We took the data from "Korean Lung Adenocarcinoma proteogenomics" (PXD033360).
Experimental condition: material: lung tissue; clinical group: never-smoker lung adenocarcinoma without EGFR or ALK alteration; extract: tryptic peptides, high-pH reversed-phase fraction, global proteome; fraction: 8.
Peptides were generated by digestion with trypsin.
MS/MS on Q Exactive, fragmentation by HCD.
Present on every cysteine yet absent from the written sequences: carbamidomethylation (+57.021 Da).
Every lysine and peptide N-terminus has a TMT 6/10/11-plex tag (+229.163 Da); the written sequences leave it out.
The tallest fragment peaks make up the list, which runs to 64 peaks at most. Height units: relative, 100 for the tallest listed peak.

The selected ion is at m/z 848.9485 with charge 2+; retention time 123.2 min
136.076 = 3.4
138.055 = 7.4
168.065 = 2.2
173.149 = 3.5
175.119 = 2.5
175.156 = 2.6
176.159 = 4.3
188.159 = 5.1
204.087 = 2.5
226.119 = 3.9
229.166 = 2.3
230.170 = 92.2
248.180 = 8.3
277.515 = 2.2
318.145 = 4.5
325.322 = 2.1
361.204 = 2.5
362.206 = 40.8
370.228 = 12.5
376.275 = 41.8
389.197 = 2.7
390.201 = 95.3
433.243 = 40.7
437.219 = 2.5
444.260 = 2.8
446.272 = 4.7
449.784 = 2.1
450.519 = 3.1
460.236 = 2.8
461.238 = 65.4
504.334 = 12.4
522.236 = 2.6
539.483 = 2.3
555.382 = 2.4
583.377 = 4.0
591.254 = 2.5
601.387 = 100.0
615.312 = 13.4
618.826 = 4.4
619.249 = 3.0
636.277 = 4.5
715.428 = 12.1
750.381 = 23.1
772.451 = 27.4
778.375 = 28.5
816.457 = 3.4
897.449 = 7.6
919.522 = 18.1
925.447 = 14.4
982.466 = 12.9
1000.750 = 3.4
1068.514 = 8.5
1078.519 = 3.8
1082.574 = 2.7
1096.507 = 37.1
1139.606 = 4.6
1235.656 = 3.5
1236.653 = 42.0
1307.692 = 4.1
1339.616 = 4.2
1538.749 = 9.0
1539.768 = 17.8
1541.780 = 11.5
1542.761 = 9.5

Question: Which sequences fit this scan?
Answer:
#1 CAPGYFGNPQK	high, 99%

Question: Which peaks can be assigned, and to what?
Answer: 136.076 Imm-Y, 226.119 int PQ, 230.170 whole tag, 318.145 int PGY, 362.206 a1, 376.275 y1, 390.201 b1, 433.243 a2, 461.238 b2, 504.334 y2, 522.236 int PGYFG, 583.377 y3-H2O, 601.387 y3, 615.312 b4, 618.826 y9^2, 636.277 int PGYFGN, 715.428 y4, 750.381 a5, 772.451 y5, 778.375 b5, 897.449 a6, 919.522 y6, 925.447 b6, 982.466 b7, 1068.514 a8, 1082.574 y7, 1096.507 b8, 1139.606 y8, 1236.653 y9, 1307.692 y10

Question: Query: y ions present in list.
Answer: y1, y2, y3, y4, y5, y6, y7, y8, y9 and y10.

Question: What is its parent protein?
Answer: Laminin subunit alpha-3 (LAMA3, Q16787), residues 1769 to 1779.

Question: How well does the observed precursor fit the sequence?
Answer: theoretical_mz=848.9477; error=+0.9 ppm.